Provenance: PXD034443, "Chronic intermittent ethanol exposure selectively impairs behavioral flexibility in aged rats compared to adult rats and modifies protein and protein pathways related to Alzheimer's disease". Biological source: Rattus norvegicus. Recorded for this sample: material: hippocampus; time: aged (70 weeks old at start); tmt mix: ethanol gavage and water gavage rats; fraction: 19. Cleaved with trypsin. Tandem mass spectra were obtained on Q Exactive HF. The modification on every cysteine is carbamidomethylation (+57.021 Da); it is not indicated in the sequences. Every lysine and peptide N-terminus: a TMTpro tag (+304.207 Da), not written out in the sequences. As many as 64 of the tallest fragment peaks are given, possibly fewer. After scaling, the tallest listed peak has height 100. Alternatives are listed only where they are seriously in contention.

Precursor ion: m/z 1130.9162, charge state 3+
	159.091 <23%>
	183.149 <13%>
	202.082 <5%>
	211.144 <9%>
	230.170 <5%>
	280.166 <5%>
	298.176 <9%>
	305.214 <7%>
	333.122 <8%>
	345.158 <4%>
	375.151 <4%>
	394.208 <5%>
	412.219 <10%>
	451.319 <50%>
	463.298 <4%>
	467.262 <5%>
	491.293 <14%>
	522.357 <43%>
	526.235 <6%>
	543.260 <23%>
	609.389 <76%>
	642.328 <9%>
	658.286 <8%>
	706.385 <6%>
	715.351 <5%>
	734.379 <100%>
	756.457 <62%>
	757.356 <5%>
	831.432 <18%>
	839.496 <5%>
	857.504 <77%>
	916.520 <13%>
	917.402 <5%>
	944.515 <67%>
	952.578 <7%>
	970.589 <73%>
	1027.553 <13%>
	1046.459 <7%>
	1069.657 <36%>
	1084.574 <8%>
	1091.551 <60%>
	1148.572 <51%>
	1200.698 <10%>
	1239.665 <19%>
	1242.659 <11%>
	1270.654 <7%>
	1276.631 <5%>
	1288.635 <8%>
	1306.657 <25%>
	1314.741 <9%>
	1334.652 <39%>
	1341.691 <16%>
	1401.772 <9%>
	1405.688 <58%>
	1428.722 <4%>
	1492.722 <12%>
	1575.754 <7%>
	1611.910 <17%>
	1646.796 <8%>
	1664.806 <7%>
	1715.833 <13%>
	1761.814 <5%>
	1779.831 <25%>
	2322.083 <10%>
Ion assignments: b3 at 734.379, y5 at 857.504, y3 at 609.389, y6 at 970.589, b5 at 944.515, y4 at 756.457, b6 at 1091.551, b9 at 1405.688, b7 at 1148.572, y1 at 451.319, y2 at 522.357, b8 at 1334.652, y7 at 1069.657, a8 at 1306.657, b13 at 1779.831, internal-PLSNM at 543.260, immonium W at 159.091, b4 at 831.432, y12 at 1611.910, b9-64 at 1341.691, b1 at 491.293, b6-64 at 1027.553, b13-64 at 1715.833, internal-PL-28 at 183.149, a5 at 916.520, b10 at 1492.722, internal-PLSN at 412.219, b18 at 2322.083, y8 at 1200.698, y10 at 1401.772, y9 at 1314.741, internal-PL at 211.144, internal-PLSNMV at 642.328, internal-PLS at 298.176, b7-64 at 1084.574, internal-SNM at 333.122, b12-18 at 1646.796, b8-64 at 1270.654, b12 at 1664.806, b11-18 at 1575.754, y6-18 at 952.578, intact tag at 305.214, a3 at 706.385, internal-PLS-18 at 280.166, y5-18 at 839.496, internal-SN at 202.082, b13-18 at 1761.814, internal-STAD at 375.151, internal-WAS at 345.158, a1 at 463.298, b10-64 at 1428.722
Candidate peptides:
- WENPLM[+15.9949]GWASTADPLSNMVLTFSAK	99%
Formula: C141[13C]14H238N32[15N]4O44S2
Precursor mass error: -0.5 ppm
Backbone bonds with an ion: 21 of 24
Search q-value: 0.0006
Protein match: NADH dehydrogenase [ubiquinone] iron-sulfur protein 4, mitochondrial (Ndufs4, Q5XIF3)
Location: 107-131
Species: Rattus norvegicus
Measured neutral mass: 3389.727 Da
Order not shown by the fragments: E2-N3, T11-A12, P14-L15